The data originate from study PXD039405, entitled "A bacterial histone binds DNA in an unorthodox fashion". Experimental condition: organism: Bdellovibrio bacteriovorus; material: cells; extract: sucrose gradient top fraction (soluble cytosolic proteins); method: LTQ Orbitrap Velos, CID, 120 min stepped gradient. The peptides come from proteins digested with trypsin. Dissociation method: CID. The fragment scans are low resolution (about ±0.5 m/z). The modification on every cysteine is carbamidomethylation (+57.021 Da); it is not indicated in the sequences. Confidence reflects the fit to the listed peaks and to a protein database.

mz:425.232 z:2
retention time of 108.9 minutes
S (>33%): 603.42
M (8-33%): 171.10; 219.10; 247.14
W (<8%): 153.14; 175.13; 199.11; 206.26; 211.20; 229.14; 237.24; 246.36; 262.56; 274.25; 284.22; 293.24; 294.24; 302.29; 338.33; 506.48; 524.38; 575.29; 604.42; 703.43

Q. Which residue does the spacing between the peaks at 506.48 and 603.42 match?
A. With a residue mass of 97.05, proline (P) matches the gap of 96.94.

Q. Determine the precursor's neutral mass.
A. The neutral mass is 848.449 Da, from (m/z − 1.00728) × 2.

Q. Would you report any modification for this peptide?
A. Nope.

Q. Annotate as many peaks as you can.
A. y4 506.48; y5 603.42; y5^2+ 302.29; b2 247.14; b5 604.42; b6 703.43; a2 219.10

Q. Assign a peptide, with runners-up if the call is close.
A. DMPFLVK
Posterior probability: 99%

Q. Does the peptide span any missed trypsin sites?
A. None.

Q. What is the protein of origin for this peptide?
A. Uncharacterized protein (Bd2496, Q6MKB0, Bdellovibrio bacteriovorus), residues 100 to 106.

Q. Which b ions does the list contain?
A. b2, b5 and b6.

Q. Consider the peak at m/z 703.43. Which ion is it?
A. The m/z 703.43 peak is b6, meaning the first 6 residues (DMPFLV), charge 1+.